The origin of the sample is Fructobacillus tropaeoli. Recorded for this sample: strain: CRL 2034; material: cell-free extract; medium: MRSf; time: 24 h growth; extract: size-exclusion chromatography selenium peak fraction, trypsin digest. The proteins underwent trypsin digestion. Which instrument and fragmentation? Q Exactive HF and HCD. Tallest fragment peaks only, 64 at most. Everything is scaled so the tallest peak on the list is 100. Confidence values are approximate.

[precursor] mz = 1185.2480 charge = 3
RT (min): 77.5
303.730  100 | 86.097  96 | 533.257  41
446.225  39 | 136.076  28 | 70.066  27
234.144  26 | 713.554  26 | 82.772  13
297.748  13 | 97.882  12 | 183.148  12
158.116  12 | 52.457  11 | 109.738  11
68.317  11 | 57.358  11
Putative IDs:
1. IENWDDFQAAEGQLILDSYTTPLSLTVSPDSK 0.60
2. anything else 0.40
Neutral mass: 3552.722 Da
Marked peaks: 86.097: imm L/I, 533.257: y5, 446.225: y4, 136.076: imm Y, 70.066: imm P, 234.144: y2